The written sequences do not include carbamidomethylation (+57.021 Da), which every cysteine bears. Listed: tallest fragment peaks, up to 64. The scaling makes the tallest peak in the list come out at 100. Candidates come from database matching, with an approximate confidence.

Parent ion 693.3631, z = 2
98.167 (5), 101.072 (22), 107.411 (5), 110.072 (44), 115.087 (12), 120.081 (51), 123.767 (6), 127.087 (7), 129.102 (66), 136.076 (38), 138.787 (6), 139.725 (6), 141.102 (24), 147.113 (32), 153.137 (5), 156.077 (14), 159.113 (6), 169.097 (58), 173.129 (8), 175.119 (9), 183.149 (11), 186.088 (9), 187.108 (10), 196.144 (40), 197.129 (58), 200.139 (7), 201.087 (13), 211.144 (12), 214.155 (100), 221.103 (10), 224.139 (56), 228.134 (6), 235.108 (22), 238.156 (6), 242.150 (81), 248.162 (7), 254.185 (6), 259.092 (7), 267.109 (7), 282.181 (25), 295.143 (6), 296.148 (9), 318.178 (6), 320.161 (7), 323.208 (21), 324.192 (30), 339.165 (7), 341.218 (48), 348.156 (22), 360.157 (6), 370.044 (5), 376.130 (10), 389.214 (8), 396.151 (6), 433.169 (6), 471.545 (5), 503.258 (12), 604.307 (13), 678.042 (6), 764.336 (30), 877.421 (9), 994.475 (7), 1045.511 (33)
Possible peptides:
* QLVPAICTNAGNK (99%)
Calculated mass: 1384.7133 Da
Error: -1.2 ppm
Cleavages seen: 9 of 12
Neutral mass: 1384.712 Da
Labelled peaks:
* 147.113 = y1
* 318.178 = y3
* 389.214 = y4
* 503.258 = y5
* 604.307 = y6
* 764.336 = y7
* 877.421 = y8
* 1045.511 = y10
* 242.150 = b2
* 341.218 = b3
* 129.102 = y1-H2O
* 224.139 = b2-H2O
* 323.208 = b3-H2O
* 324.192 = b3-NH3
* 101.072 = a1
* 214.155 = a2
* 141.102 = PA-CO internal
* 169.097 = PA internal
* 186.088 = NA internal
* 197.129 = VP internal
* 282.181 = PAI internal
* 376.130 = CTN internal

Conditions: In terms of species, the sample is from Saccharomyces cerevisiae. Recorded for this sample: medium: YPD. Enzyme used for proteolysis: trypsin. Note that the instrument was Q Exactive HF.